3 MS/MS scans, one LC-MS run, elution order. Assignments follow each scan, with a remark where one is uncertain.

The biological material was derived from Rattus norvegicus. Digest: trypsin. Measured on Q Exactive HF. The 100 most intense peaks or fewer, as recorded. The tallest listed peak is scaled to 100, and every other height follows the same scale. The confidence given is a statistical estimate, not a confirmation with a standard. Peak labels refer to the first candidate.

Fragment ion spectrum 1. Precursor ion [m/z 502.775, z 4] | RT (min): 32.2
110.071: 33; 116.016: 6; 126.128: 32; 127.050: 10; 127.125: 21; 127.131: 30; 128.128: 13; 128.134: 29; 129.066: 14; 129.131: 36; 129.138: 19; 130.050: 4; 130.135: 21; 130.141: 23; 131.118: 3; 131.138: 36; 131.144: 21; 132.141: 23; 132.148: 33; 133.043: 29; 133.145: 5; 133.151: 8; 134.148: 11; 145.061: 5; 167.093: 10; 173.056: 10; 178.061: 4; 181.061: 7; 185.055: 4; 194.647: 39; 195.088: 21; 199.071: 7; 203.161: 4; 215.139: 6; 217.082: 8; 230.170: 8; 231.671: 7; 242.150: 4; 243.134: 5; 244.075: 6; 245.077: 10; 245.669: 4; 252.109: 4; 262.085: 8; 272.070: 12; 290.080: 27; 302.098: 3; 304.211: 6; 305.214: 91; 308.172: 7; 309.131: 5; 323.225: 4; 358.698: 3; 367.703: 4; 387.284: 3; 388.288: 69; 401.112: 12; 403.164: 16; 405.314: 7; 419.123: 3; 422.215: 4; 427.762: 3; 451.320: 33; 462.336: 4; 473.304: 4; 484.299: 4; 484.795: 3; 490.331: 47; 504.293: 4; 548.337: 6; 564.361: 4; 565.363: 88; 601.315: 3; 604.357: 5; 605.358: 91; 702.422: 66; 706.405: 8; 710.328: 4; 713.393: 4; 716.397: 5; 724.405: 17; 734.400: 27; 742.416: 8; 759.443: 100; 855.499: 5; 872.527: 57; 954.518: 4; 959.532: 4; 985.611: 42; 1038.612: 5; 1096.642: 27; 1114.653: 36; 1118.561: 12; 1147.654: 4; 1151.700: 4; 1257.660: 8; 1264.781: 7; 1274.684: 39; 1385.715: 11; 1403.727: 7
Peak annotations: 110.071 (imm H); 126.128 (reporter); 127.125 (reporter); 127.131 (reporter); 128.128 (reporter); 128.134 (reporter); 129.131 (reporter); 129.138 (reporter); 130.135 (reporter); 130.141 (reporter); 131.138 (reporter); 131.144 (reporter); 132.141 (reporter); 132.148 (reporter); 133.043 (imm C(cam)); 133.145 (reporter); 133.151 (reporter); 134.148 (reporter); 145.061 (internal GD-CO); 167.093 (internal GH-CO); 173.056 (internal GD); 195.088 (internal GH); 215.139 (internal EL-CO); 217.082 (internal DE-CO); 243.134 (internal EL); 245.077 (internal DE); 245.669 (b2++); 252.109 (internal HN); 262.085 (internal EC[+57.0215]-CO); 272.070 (internal EC[+57.0215]-H2O); 290.080 (internal EC[+57.0215]); 302.098 (internal GDE); 305.214 (whole tag); 308.172 (internal LGH); 309.131 (internal GHN); 358.698 (b4-H2O++); 367.703 (b4++); 401.112 (internal EC[+57.0215]E-H2O); 403.164 (internal C[+57.0215]EL); 405.314 (a1); 419.123 (internal EC[+57.0215]E); 422.215 (internal LGHN); 451.320 (y1); 462.336 (a2); 473.304 (b2-NH3); 484.795 (y6-NH3++); 490.331 (b2); 548.337 (y2-NH3); 565.363 (y2); 605.358 (b3); 702.422 (y3); 706.405 (a4); 734.400 (b4); 742.416 (y4-NH3); 759.443 (y4); 855.499 (y5-NH3); 872.527 (y5); 985.611 (y6); 1096.642 (y7-H2O); 1114.653 (y7); 1257.660 (y8-NH3); 1274.684 (y8); 1385.715 (y9-H2O); 1403.727 (y9)
Proposed peptides: {"[+304.2071]-KGDEC[+57.0215]ELLGHNK[+304.2071]": "high"}
Calculated monoisotopic mass: 2007.0705 Da
Protein: Elongation factor Tu, mitochondrial (Tufm, P85834)
Precursor neutral mass: 2007.071 Da
Stretches of unproven order: K1-G2

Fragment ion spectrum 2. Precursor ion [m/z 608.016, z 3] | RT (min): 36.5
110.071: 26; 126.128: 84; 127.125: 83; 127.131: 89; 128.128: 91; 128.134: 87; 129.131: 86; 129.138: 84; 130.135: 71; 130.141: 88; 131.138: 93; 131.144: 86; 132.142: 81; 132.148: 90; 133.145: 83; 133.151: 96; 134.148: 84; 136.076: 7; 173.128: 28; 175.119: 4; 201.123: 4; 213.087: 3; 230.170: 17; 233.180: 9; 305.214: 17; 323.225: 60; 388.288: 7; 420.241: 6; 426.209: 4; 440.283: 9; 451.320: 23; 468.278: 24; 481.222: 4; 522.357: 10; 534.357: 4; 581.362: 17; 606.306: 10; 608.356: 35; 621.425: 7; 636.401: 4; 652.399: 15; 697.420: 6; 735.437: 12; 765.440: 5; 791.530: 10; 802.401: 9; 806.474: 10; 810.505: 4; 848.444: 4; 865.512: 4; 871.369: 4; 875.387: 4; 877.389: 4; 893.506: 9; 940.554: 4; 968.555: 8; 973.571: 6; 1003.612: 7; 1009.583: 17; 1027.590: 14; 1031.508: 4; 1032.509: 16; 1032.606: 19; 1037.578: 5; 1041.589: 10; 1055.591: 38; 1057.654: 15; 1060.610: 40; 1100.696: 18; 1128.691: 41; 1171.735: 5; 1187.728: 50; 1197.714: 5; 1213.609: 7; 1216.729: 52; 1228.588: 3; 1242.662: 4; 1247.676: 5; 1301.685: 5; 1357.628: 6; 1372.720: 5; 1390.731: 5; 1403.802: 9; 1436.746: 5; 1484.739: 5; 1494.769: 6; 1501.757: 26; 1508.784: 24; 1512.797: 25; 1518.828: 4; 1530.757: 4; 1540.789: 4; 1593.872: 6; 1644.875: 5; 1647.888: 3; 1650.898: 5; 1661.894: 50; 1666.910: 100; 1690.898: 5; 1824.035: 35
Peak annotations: 126.128 (reporter); 127.125 (reporter); 127.131 (reporter); 128.128 (reporter); 128.134 (reporter); 129.131 (reporter); 129.138 (reporter); 130.135 (reporter); 130.141 (reporter); 131.138 (reporter); 131.144 (reporter); 132.142 (reporter); 132.148 (reporter); 133.145 (reporter); 133.151 (reporter); 134.148 (reporter); 305.214 (whole tag); 420.241 (b1); 451.320 (y1); 522.357 (y2); 606.306 (b3); 621.425 (y3); 791.530 (y5); 802.401 (b5-NH3); 1003.612 (y7); 1031.508 (b7); 1216.729 (y9)
Proposed peptides: {"[+304.2071]-DAN[+0.9840]GRPDAVVAK[+304.2071]": "moderate"}
Precursor neutral mass: 1821.026 Da

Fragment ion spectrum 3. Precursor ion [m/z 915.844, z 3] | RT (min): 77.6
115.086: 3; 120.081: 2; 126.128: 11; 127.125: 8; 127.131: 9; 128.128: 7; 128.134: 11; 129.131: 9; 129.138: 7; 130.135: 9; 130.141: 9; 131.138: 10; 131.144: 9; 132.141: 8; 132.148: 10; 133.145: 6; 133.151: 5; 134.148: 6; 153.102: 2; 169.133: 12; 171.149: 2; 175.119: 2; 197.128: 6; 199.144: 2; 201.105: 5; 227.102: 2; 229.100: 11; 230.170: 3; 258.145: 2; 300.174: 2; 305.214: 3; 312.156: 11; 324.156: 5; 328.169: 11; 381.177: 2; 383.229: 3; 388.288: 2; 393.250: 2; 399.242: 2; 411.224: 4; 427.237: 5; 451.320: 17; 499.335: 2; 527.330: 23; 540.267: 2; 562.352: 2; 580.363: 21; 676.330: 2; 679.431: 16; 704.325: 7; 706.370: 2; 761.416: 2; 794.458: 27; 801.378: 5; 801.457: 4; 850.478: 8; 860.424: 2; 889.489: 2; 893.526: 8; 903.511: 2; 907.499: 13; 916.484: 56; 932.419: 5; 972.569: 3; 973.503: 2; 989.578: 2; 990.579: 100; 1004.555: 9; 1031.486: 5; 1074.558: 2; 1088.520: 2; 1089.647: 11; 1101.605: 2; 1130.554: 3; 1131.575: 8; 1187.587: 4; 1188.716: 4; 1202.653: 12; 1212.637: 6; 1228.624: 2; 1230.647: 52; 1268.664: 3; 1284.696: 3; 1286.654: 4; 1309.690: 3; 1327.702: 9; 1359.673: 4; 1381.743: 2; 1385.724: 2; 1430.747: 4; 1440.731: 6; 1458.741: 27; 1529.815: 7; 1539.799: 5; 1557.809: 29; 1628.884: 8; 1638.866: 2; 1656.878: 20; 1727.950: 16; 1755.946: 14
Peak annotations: 126.128 (reporter); 127.125 (reporter); 127.131 (reporter); 128.128 (reporter); 128.134 (reporter); 129.131 (reporter); 129.138 (reporter); 130.135 (reporter); 130.141 (reporter); 131.138 (reporter); 131.144 (reporter); 132.141 (reporter); 132.148 (reporter); 133.145 (reporter); 133.151 (reporter); 134.148 (reporter); 169.133 (internal VP-CO); 171.149 (internal VV-CO); 197.128 (internal VP); 199.144 (internal VV); 201.105 (internal PM-CO); 227.102 (internal PE); 229.100 (internal PM); 258.145 (b3); 305.214 (whole tag); 312.156 (internal PVD); 324.156 (internal PPE); 328.169 (internal PMV); 381.177 (internal PPEG); 411.224 (internal VPVD); 427.237 (internal PMVV); 451.320 (y1); 499.335 (a5); 527.330 (b5); 540.267 (internal PVDVE); 562.352 (y2-H2O); 580.363 (y2); 679.431 (y3); 794.458 (y4); 850.478 (b8); 889.489 (b9-H2O); 893.526 (y5); 907.499 (b9); 972.569 (y6-H2O); 990.579 (y6); 1004.555 (b10); 1089.647 (y7); 1101.605 (b11); 1188.716 (y8); 1202.653 (a12); 1212.637 (b12-H2O); 1230.647 (b12); 1309.690 (b13-H2O); 1327.702 (b13); 1430.747 (a14); 1440.731 (b14-H2O); 1458.741 (b14); 1529.815 (a15); 1539.799 (b15-H2O); 1557.809 (b15); 1628.884 (a16); 1638.866 (b16-H2O); 1656.878 (b16); 1727.950 (a17); 1755.946 (b17)
Proposed peptides: {"VGTLRPPEGPPEPMVVVPVDVEK[+304.2071]": "very high"}
Calculated monoisotopic mass: 2744.5107 Da
Protein: Protein-tyrosine kinase 2-beta (Ptk2b, P70600)
Precursor neutral mass: 2744.510 Da
Stretches of unproven order: V1-T3, L4-R5, P6-E8